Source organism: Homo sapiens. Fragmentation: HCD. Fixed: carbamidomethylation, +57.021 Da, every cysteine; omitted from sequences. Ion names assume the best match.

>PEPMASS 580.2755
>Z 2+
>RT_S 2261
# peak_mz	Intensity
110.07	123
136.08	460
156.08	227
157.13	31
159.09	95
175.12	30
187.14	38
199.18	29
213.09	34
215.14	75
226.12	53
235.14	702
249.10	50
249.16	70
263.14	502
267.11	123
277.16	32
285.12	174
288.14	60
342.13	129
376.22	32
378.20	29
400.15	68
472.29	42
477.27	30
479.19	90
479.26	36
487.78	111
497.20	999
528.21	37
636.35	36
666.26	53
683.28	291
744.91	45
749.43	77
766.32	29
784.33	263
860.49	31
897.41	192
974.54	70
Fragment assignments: 156.08 [y_1]; 285.12 [y_2]; 400.15 [y_3]; 497.20 [y_4]; 683.28 [y_5]; 784.33 [y_6]; 897.41 [y_7]; 263.14 [b_2]; 376.22 [b_3]; 477.27 [b_4]; 267.11 [y_2-H2O]; 479.19 [y_4-H2O]; 766.32 [y_6-H2O]; 235.14 [a_2]; 187.14 [IT-CO internal]; 213.09 [PD internal]; 215.14 [IT internal]; 249.16 [YI-CO internal]; 277.16 [YI internal]; 288.14 [TW internal]; 342.13 [PDE internal]; 378.20 [YIT internal]; 528.21 [WPDE internal]; 110.07 [immonium H]; 136.08 [immonium Y]; 159.09 [immonium W]
Best hit: VYITWPDEH
ID confidence: 0.99
Mods: none
Formula: C55H74N12O16
Theoretical neutral mass: 1158.5346 Da
Precursor error: +1.6 ppm
Bond coverage: 7 of 8
Protein: Gamma-butyrobetaine dioxygenase (BBOX1, O75936)
Residues: 74-82
Protein's organism: Homo sapiens
Stretches of unproven order: V1-Y2